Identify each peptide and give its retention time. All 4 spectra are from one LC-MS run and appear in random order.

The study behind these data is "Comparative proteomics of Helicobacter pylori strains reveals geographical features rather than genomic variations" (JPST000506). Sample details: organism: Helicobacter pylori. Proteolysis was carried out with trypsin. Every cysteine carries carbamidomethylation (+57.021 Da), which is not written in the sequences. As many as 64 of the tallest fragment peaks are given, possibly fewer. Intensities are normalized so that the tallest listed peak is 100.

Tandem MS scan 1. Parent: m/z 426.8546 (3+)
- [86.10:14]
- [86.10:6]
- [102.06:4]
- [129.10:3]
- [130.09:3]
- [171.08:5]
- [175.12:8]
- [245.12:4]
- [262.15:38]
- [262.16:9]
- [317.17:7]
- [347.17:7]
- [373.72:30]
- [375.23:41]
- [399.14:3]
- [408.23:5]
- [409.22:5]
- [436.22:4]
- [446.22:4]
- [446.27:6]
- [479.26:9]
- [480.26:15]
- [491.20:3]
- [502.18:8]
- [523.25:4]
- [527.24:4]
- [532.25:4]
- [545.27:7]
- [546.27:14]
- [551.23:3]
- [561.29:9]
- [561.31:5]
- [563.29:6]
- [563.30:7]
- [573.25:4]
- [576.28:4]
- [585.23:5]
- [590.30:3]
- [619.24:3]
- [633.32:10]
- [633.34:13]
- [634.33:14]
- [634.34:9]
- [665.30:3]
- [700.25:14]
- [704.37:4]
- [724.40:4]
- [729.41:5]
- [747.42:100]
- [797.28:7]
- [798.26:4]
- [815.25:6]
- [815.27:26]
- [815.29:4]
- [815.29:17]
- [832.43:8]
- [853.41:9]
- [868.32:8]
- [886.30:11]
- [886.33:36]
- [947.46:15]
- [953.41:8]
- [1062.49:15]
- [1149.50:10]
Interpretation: ESDDRDDAISR [confident, 99%]
What each peak is:
- [86.10:14] immonium L/I
- [86.10:6] n/a
- [102.06:4] a1
- [129.10:3] n/a
- [130.09:3] n/a
- [171.08:5] n/a
- [175.12:8] y1
- [245.12:4] n/a
- [262.15:38] n/a
- [262.16:9] n/a
- [317.17:7] n/a
- [347.17:7] n/a
- [373.72:30] n/a
- [375.23:41] y3
- [399.14:3] n/a
- [408.23:5] n/a
- [409.22:5] n/a
- [436.22:4] n/a
- [446.22:4] n/a
- [446.27:6] y4
- [479.26:9] n/a
- [480.26:15] n/a
- [491.20:3] n/a
- [502.18:8] int(DDRD)
- [523.25:4] n/a
- [527.24:4] n/a
- [532.25:4] n/a
- [545.27:7] n/a
- [546.27:14] n/a
- [551.23:3] n/a
- [561.29:9] y5
- [561.31:5] n/a
- [563.29:6] n/a
- [563.30:7] n/a
- [573.25:4] n/a
- [576.28:4] n/a
- [585.23:5] b5-18
- [590.30:3] n/a
- [619.24:3] n/a
- [633.32:10] n/a
- [633.34:13] n/a
- [634.33:14] n/a
- [634.34:9] n/a
- [665.30:3] n/a
- [700.25:14] b6-18
- [704.37:4] n/a
- [724.40:4] n/a
- [729.41:5] n/a
- [747.42:100] n/a
- [797.28:7] n/a
- [798.26:4] n/a
- [815.25:6] n/a
- [815.27:26] n/a
- [815.29:4] b7-18
- [815.29:17] n/a
- [832.43:8] y7
- [853.41:9] n/a
- [868.32:8] n/a
- [886.30:11] n/a
- [886.33:36] b8-18
- [947.46:15] y8
- [953.41:8] n/a
- [1062.49:15] y9
- [1149.50:10] y10
Recorded at 76.1 min

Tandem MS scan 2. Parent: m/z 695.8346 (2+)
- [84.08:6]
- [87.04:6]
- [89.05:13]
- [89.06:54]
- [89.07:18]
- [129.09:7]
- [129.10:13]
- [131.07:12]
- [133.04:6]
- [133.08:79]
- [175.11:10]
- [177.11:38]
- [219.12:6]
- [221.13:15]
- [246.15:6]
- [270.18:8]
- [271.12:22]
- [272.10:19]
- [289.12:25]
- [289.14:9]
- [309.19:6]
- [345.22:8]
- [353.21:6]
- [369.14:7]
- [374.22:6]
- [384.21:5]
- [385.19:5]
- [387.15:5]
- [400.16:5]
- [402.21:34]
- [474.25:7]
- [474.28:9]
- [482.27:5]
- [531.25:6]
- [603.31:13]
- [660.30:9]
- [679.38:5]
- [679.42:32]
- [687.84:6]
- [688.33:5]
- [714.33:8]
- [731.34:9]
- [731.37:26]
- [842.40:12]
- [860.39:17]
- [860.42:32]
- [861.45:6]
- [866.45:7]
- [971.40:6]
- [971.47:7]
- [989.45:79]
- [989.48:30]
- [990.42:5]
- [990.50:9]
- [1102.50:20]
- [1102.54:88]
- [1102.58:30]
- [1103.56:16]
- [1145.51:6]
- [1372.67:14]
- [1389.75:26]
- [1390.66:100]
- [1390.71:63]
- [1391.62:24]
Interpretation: CKIEEQEEVAR [confident, 99%]
What each peak is:
- [84.08:6] immonium K-17
- [87.04:6] n/a
- [89.05:13] n/a
- [89.06:54] n/a
- [89.07:18] n/a
- [129.09:7] n/a
- [129.10:13] n/a
- [131.07:12] n/a
- [133.04:6] a1
- [133.08:79] n/a
- [175.11:10] n/a
- [177.11:38] n/a
- [219.12:6] n/a
- [221.13:15] n/a
- [246.15:6] y2
- [270.18:8] n/a
- [271.12:22] n/a
- [272.10:19] b2-17
- [289.12:25] n/a
- [289.14:9] n/a
- [309.19:6] n/a
- [345.22:8] y3
- [353.21:6] n/a
- [369.14:7] int(EEQ-18)
- [374.22:6] a3
- [384.21:5] b3-18
- [385.19:5] b3-17
- [387.15:5] int(EEQ)
- [400.16:5] n/a
- [402.21:34] b3
- [474.25:7] n/a
- [474.28:9] n/a
- [482.27:5] n/a
- [531.25:6] n/a
- [603.31:13] y5
- [660.30:9] b5
- [679.38:5] n/a
- [679.42:32] n/a
- [687.84:6] n/a
- [688.33:5] n/a
- [714.33:8] y6-17
- [731.34:9] n/a
- [731.37:26] y6
- [842.40:12] y7-18
- [860.39:17] n/a
- [860.42:32] y7
- [861.45:6] n/a
- [866.45:7] n/a
- [971.40:6] n/a
- [971.47:7] n/a
- [989.45:79] y8
- [989.48:30] n/a
- [990.42:5] n/a
- [990.50:9] n/a
- [1102.50:20] n/a
- [1102.54:88] y9
- [1102.58:30] n/a
- [1103.56:16] n/a
- [1145.51:6] b9
- [1372.67:14] n/a
- [1389.75:26] n/a
- [1390.66:100] precursor
- [1390.71:63] n/a
- [1391.62:24] n/a
Recorded at 105.1 min

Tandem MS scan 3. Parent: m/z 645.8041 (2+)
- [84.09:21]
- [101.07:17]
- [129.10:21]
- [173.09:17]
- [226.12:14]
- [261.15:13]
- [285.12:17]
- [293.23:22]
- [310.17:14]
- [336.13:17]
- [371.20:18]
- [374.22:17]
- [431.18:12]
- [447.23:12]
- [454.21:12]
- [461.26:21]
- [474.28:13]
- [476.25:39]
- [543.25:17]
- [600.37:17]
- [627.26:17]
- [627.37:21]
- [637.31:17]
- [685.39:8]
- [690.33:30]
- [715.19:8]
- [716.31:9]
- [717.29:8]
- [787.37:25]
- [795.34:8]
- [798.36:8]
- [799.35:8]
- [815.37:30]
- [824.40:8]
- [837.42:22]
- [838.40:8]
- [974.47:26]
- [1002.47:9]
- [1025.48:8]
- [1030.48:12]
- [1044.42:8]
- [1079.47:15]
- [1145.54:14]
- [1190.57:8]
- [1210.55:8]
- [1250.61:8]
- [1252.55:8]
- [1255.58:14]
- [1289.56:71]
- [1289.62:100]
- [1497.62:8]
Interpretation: TSQHFDVSQNK [confident, 99%]
What each peak is:
- [84.09:21] n/a
- [101.07:17] immonium Q
- [129.10:21] n/a
- [173.09:17] n/a
- [226.12:14] n/a
- [261.15:13] n/a
- [285.12:17] n/a
- [293.23:22] n/a
- [310.17:14] n/a
- [336.13:17] n/a
- [371.20:18] n/a
- [374.22:17] n/a
- [431.18:12] n/a
- [447.23:12] n/a
- [454.21:12] b4
- [461.26:21] n/a
- [474.28:13] n/a
- [476.25:39] y4
- [543.25:17] y9-17^2
- [600.37:17] n/a
- [627.26:17] n/a
- [627.37:21] n/a
- [637.31:17] precursor-17^2
- [685.39:8] n/a
- [690.33:30] y6
- [715.19:8] n/a
- [716.31:9] b6
- [717.29:8] n/a
- [787.37:25] n/a
- [795.34:8] n/a
- [798.36:8] b7-17
- [799.35:8] n/a
- [815.37:30] b7
- [824.40:8] n/a
- [837.42:22] y7
- [838.40:8] n/a
- [974.47:26] y8
- [1002.47:9] a9
- [1025.48:8] n/a
- [1030.48:12] b9
- [1044.42:8] n/a
- [1079.47:15] n/a
- [1145.54:14] n/a
- [1190.57:8] n/a
- [1210.55:8] n/a
- [1250.61:8] n/a
- [1252.55:8] n/a
- [1255.58:14] n/a
- [1289.56:71] n/a
- [1289.62:100] n/a
- [1497.62:8] n/a
Recorded at 92.6 min

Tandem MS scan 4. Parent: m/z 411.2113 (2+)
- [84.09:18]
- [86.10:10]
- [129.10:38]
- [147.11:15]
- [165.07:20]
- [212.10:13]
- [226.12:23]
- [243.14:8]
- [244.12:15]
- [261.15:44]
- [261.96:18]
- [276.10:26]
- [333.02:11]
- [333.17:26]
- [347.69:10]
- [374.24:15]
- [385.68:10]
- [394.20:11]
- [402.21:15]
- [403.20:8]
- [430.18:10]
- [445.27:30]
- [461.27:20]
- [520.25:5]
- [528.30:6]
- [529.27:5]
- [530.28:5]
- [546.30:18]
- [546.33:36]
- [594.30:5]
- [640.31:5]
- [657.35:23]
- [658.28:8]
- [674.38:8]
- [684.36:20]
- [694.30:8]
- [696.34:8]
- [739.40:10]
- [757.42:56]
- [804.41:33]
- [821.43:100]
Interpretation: M[Oxidation]QTAINK [confident, 99%]
What each peak is:
- [84.09:18] n/a
- [86.10:10] immonium L/I
- [129.10:38] y1-18
- [147.11:15] y1
- [165.07:20] n/a
- [212.10:13] b2-64
- [226.12:23] n/a
- [243.14:8] n/a
- [244.12:15] y2-17
- [261.15:44] y2
- [261.96:18] n/a
- [276.10:26] b2
- [333.02:11] n/a
- [333.17:26] n/a
- [347.69:10] n/a
- [374.24:15] y3
- [385.68:10] n/a
- [394.20:11] n/a
- [402.21:15] precursor-18^2
- [403.20:8] n/a
- [430.18:10] b4-18
- [445.27:30] y4
- [461.27:20] n/a
- [520.25:5] n/a
- [528.30:6] n/a
- [529.27:5] n/a
- [530.28:5] n/a
- [546.30:18] n/a
- [546.33:36] y5
- [594.30:5] n/a
- [640.31:5] n/a
- [657.35:23] y6-17
- [658.28:8] b6-17
- [674.38:8] y6
- [684.36:20] n/a
- [694.30:8] n/a
- [696.34:8] n/a
- [739.40:10] n/a
- [757.42:56] n/a
- [804.41:33] n/a
- [821.43:100] n/a
Recorded at 61.2 min